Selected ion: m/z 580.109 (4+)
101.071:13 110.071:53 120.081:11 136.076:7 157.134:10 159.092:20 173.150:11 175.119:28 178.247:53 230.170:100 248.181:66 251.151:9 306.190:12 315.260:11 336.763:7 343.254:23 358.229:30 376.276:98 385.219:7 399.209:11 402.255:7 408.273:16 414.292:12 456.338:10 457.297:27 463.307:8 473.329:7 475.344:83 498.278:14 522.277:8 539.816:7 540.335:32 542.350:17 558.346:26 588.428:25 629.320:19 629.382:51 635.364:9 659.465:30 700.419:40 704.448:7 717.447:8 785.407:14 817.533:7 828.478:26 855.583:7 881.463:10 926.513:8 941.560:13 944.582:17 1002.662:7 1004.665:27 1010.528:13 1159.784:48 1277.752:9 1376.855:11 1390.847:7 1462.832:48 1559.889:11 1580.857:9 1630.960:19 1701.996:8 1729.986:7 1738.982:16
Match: [TMT6plex]-QVTAAQLHLRDPVAIVK[TMT6plex] (firm, 99%)
Elemental formula: C99[13C]8H183N27[15N]2O27 | Monoisotopic mass: 2316.4047 Da | Matched intensity: 56% | Order not fixed by the main ion series: L9-D11
Peak assignments: 101.071 is Q immonium | 110.071 is H immonium | 230.170 is whole tag | 251.151 is LH internal | 358.229 is b1 | 376.276 is y1 | 385.219 is LRD internal | 457.297 is b2 | 475.344 is y2 | 522.277 is HLRD internal | 539.816 is b8^2+ | 540.335 is b3-18 | 558.346 is b3 | 588.428 is y3 | 629.382 is b4 | 659.465 is y4 | 700.419 is b5 | 828.478 is b6 | 855.583 is y6 | 941.560 is b7 | 1376.855 is y10 | 1462.832 is b11 | 1559.889 is b12 | 1701.996 is a14 | 1729.986 is b14

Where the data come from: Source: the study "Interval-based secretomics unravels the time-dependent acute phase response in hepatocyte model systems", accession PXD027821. Taxonomy: Homo sapiens. Secretomes dried, processed by SP3, digested with trypsin/LysC, TMT-labelled, pooled, high-pH reversed-phase fractionated into 8 fractions; nanoLC C18 50 cm, DDA on Q Exactive Plus or Orbitrap Fusion Lumos. The sample: material: secretome (cell culture supernatant). The digesting enzyme was trypsin.